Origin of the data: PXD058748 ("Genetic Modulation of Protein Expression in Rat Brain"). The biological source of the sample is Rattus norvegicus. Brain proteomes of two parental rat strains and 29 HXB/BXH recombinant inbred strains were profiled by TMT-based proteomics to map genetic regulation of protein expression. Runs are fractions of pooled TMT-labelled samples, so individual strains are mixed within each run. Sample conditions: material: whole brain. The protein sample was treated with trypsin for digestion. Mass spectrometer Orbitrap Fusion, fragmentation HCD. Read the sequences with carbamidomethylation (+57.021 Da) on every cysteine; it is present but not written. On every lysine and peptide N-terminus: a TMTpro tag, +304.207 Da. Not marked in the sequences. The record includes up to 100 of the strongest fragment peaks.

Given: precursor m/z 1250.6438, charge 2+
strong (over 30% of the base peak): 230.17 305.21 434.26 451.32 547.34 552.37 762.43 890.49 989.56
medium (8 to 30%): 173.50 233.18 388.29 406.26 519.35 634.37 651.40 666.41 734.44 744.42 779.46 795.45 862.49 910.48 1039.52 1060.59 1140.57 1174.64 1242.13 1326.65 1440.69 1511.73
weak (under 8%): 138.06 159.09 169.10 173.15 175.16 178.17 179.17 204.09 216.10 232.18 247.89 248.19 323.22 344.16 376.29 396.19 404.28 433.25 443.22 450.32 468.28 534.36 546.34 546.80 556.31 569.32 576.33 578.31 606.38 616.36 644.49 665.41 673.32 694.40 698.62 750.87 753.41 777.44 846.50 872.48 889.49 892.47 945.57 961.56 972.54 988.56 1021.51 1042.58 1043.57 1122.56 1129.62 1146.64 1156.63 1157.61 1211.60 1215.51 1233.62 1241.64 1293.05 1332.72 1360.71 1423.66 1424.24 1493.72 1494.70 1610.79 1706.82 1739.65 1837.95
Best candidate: EISQQVANWTEDENTK
Probability correct: 99%
Mods: only the fixed ones
Calculated monoisotopic mass: 2499.2738 Da
Precursor error: -0.3 ppm
Bonds covered: 15 of 15
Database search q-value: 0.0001
From protein: Polyamine oxidase (Paox, A0A8I6AEP5)
Location: 215-230
Organism: Rattus norvegicus
Neutral mass: 2499.273 Da
Residues whose order the peaks leave open: none
Fragment annotation: 451.32 = y1+ +K, 552.37 = y2+ +T, 666.41 = y3+ +N, 795.45 = y4+ +E, 910.48 = y5+ +D, 1039.52 = y6+ +E, 1140.57 = y7+ +T, 1326.65 = y8+ +W, 1440.69 = y9+ +N, 1511.73 = y10+ +A, 1610.79 = y11+ +V, 434.26 = b1+ +E, 547.34 = b2+ +I, 634.37 = b3+ +S, 762.43 = b4+ +Q, 890.49 = b5+ +Q, 989.56 = b6+ +V, 1060.59 = b7+ +A, 1174.64 = b8+ +N, 1360.71 = b9+ +W, 534.36 = y2-H2O+, 777.44 = y4-H2O+, 892.47 = y5-H2O+, 1021.51 = y6-H2O+, 1122.56 = y7-H2O+, 1423.66 = y9-NH3+, 1493.72 = y10-H2O+, 1494.70 = y10-NH3+, 616.36 = b3-H2O+, 744.42 = b4-H2O+, 872.48 = b5-H2O+, 972.54 = b6-NH3+, 1042.58 = b7-H2O+, 1043.57 = b7-NH3+, 1156.63 = b8-H2O+, 1157.61 = b8-NH3+, 406.26 = a1+, 519.35 = a2+, 606.38 = a3+, 734.44 = a4+, 862.49 = a5+, 961.56 = a6+, 1146.64 = a8+, 1332.72 = a9+, 1241.64 = prec-H2O++, 1242.13 = prec-NH3++, 216.10 = int(SQ), 344.16 = int(SQQ), 443.22 = int(SQQV), 159.09 = imm W, 305.21 = tag ion